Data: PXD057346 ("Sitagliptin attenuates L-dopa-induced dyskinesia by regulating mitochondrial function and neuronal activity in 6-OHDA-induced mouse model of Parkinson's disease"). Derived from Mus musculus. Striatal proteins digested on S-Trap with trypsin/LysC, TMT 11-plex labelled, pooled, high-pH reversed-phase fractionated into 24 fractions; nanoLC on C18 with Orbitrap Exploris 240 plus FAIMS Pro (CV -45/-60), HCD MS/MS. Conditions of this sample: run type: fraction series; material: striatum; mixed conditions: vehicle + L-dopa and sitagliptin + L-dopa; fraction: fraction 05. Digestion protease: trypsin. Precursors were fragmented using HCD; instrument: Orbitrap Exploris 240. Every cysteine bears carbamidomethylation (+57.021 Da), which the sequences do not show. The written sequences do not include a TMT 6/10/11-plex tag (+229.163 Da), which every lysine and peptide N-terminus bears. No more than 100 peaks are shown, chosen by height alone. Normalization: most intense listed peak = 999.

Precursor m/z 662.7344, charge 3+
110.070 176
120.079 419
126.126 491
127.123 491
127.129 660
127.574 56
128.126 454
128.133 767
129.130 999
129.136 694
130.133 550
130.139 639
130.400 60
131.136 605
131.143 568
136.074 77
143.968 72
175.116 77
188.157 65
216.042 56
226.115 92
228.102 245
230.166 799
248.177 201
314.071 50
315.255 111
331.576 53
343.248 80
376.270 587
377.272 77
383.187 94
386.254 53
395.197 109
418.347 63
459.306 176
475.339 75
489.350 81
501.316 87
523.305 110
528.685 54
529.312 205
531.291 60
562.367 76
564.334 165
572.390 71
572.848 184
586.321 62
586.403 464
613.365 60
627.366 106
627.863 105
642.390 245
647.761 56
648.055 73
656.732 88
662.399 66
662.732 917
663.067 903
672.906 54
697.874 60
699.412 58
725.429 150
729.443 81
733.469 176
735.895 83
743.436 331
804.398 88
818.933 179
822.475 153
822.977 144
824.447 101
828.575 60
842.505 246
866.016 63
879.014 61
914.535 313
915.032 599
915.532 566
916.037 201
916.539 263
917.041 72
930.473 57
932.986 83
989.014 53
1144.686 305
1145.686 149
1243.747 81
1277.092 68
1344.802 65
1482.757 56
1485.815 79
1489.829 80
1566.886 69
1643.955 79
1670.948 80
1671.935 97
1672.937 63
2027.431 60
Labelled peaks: 376.270 is y1 +K, 489.350 is y2 +L, 586.403 is y3 +P, 733.469 is y4 +F, 1144.686 is y8, 572.848 is y8++, 1243.747 is y9 +V, 1344.802 is y10 +T, 672.906 is y10++, 729.443 is y11++ +L, 1643.955 is y13 +GE, 822.475 is y13++, 343.248 is b1 +I, 529.312 is b3 +GE, 642.390 is b4 +L, 743.436 is b5 +T, 842.505 is b6 +V, 627.366 is b10++, 564.334 is y8-NH3++, 725.429 is b5-H2O, 315.255 is a1, 501.316 is a3, 656.732 is precursor-H2O+++, 662.732 is precursor+++, 120.079 is imm F, 230.166 is tag ion, 126.126 is reporter, 127.123 is reporter, 127.129 is reporter, 128.126 is reporter, 128.133 is reporter, 129.130 is reporter, 129.136 is reporter, 130.133 is reporter, 130.139 is reporter, 131.136 is reporter, 131.143 is reporter, 377.272 is y1 13C, 627.863 is b10++ 13C, 663.067 is precursor+++ 13C, 822.977 is y13++ 13C, 1145.686 is y8 13C
Hits: {"IGELTVPGTRFPLK": 0.99}
PTMs: only the fixed ones
Monoisotopic mass: 1985.2079 Da
Precursor mass error: -13.4 ppm
Intensity explained: 70%
Backbone bonds with an ion: 9 of 13
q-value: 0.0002
Protein match: Protocadherin gamma A3 (Pcdhga3, Q91XY5)
Position in protein: 139-152
Species: Mus musculus